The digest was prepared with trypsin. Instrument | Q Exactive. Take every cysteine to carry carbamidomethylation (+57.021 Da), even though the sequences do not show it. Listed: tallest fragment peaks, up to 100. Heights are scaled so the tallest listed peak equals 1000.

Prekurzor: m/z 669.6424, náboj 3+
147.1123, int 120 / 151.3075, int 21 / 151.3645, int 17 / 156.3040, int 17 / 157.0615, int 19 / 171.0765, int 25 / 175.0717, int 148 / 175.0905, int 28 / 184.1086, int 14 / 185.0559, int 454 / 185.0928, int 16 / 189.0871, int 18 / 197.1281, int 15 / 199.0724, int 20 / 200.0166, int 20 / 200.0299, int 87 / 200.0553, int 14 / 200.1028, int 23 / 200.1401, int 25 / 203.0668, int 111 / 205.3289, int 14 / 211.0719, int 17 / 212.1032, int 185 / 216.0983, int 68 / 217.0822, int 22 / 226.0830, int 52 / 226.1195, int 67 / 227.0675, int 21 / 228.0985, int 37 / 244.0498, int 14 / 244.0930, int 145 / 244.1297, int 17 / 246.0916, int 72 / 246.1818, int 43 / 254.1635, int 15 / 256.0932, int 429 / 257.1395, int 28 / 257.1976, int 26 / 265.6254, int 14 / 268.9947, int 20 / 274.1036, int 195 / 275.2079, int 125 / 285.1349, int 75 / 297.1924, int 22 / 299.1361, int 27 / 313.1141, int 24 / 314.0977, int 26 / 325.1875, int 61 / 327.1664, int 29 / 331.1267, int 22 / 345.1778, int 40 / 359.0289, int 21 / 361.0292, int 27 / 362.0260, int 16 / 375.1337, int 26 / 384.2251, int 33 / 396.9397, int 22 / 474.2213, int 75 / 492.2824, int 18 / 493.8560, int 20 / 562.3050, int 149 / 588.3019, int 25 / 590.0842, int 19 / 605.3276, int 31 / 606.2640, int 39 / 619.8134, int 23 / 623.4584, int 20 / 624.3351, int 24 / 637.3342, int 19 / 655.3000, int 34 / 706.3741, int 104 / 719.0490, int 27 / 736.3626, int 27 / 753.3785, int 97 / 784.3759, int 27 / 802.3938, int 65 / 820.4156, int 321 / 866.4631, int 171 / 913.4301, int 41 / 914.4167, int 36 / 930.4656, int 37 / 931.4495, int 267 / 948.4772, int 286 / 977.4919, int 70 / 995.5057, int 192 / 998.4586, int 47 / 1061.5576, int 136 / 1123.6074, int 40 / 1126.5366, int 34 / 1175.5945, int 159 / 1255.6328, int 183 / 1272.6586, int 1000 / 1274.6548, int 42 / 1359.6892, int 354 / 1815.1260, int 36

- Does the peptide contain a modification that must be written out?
  No, nothing to report.

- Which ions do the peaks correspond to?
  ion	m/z
y1 +K	147.1123
y2 +K	275.2079
y5 +NTD	605.3276
y6 +T	706.3741
y7 +N	820.4156
y8 +Q	948.4772
y9 +I	1061.5576
y10 +N	1175.5945
y10++	588.3019
y11 +P	1272.6586
y12 +S	1359.6892
b2 +DS	203.0668
b3 +A	274.1036
y2-H2O	257.1976
y6-NH3++	345.1778
y8-H2O	930.4656
y8-NH3	931.4495
y11-NH3	1255.6328
y13-NH3++	736.3626
b2-H2O	185.0559
b3-H2O	256.0932
a2	175.0717
int(PN-CO)	184.1086
int(SP)	185.0928
int(PN)	212.1032
int(NT)	216.0983
int(NE-H2O)	226.0830
int(NE)	244.0930
int(DK)	244.1297
int(MN)	246.0916
int(SPN)	299.1361
int(NES-H2O)	313.1141
int(PNI)	325.1875
int(NES)	331.1267
int(MNE)	375.1337

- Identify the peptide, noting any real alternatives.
  DSAMNESPNIQNTNTDKK (prob. 99%)
Likely co-fragmented peptide: TDKEIENTYVK (2+, m/z 670.34): b2 217.0822, y2 246.1818, b4 474.2213, y5 624.3351, y6 753.3785, y7 866.4631, y8 995.5057, y9 1123.6074